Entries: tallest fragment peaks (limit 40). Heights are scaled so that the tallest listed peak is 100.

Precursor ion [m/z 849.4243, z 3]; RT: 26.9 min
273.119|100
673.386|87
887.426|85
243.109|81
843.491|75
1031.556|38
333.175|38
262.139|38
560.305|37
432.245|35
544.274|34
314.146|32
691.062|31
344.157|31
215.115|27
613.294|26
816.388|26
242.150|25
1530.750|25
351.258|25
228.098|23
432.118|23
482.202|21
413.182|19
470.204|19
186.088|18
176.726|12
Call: [Carbamidomethyl]-SQASSLGQAIANTNDGMGIIQVADK (confidence 35%)
Precursor neutral mass: 2545.251 Da
Marked peaks:
186.09  GQ internal
242.15  IQ internal
262.14  y2
273.12  b2
333.18  y3
344.16  b3
413.18  b4-H2O
432.25  y4
560.31  y5
613.29  b6-H2O
673.39  y6
816.39  b8
843.49  y8
887.43  b9
1031.56  y10

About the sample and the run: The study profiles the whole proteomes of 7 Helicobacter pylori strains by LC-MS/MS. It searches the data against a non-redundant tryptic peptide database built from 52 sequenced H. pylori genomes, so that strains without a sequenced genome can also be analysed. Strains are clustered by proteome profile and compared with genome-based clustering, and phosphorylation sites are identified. Sample conditions: organism: Helicobacter pylori. The proteins underwent trypsin digestion.